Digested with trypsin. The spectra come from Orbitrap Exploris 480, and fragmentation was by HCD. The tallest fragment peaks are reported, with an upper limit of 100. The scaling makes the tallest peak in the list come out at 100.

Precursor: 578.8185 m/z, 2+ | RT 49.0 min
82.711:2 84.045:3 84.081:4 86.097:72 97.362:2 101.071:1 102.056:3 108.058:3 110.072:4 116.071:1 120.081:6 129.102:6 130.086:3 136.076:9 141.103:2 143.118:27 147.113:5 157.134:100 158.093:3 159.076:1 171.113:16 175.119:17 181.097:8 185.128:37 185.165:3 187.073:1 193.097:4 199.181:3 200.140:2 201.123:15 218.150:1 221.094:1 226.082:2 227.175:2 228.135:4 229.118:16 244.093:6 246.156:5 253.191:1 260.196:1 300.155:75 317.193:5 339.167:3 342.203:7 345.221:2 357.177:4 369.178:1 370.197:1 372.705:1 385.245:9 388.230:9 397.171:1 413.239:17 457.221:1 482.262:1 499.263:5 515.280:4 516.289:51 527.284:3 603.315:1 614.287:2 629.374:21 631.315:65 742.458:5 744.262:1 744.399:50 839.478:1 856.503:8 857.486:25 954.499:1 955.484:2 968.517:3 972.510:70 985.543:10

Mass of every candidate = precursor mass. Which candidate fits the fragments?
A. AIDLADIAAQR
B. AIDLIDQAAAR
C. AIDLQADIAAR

Answer: B

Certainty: 0.99
Fragment annotation:
mz,ion
84.05,imm. Q-NH3
86.10,imm. L/I
101.07,imm. Q
157.13,a2
158.09,y1-NH3
175.12,y1
185.13,b2
199.18,int. LI-CO
201.12,int. ID-CO
227.18,int. LI
229.12,int. ID
244.09,int. DQ
246.16,y2
300.16,b3
317.19,y3
342.20,int. IDL
357.18,int. IDQ
372.71,y7++
385.25,a4
388.23,y4
413.24,b4
499.26,y5-NH3
516.29,y5
614.29,y6-NH3
631.32,y6
744.40,y7
839.48,y8-H2O
857.49,y8
954.50,y9-H2O
955.48,y9-NH3
972.51,y9